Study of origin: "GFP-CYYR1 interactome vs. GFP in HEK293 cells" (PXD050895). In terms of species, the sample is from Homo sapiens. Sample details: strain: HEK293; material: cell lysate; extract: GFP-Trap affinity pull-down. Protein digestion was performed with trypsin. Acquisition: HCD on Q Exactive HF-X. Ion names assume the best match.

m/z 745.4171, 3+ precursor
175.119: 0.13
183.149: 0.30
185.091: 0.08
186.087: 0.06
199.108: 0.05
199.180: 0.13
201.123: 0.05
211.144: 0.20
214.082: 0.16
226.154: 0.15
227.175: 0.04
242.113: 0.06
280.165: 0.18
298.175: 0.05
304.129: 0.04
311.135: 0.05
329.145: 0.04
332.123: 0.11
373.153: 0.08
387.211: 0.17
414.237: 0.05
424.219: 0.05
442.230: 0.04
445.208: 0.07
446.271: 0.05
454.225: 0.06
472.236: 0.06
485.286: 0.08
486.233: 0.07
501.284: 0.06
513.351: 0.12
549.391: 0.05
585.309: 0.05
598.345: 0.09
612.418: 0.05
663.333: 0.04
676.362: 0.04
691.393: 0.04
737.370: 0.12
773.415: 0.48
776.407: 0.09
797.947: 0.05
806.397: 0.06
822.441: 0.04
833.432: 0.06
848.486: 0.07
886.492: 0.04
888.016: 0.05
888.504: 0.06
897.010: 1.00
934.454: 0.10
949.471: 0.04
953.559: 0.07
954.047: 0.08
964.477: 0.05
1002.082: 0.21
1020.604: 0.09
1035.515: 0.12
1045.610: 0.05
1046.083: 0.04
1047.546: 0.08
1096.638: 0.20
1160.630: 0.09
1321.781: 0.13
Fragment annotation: 175.12 is y1, 183.15 is internal PL-CO, 185.09 is internal SP, 199.11 is internal PT, 199.18 is internal LI-CO, 201.12 is internal SI, 211.14 is internal PL, 214.08 is b3-H2O, 226.15 is internal PK, 227.18 is internal LI, 280.17 is internal SPL-H2O, 298.18 is internal SPL, 311.14 is b4-H2O, 329.15 is b4, 387.21 is y7++, 414.24 is a5, 424.22 is b5-H2O, 442.23 is b5, 446.27 is y4, 676.36 is y6, 773.42 is y7, 848.49 is y16++, 886.49 is y8, 888.02 is y17-H2O++, 888.50 is y17-NH3++, 897.01 is y17++, 953.56 is y18++, 1002.08 is y19++, 1096.64 is y10, 1321.78 is y12
Shortlist:
1) GSSPLPTATTPKPLIPTEASIR - almost certain, 99%
PTMs: none | Calculated mass: 2233.2318 Da | Error: -1.0 ppm | Intensity explained: 65% | Cleavages seen: 11 of 21 | Species: Homo sapiens | Measured neutral mass: 2233.229 Da | Order not shown by the fragments: G1-S3, T7-T10, P11-K12, P13-L14, T17-E18, A19-I21
Likely interfering peptide: ADIGVAMGIAGSDVSK (2+), giving 663.33 is y7, 833.43 is y9, 964.48 is y10, 1035.52 is y11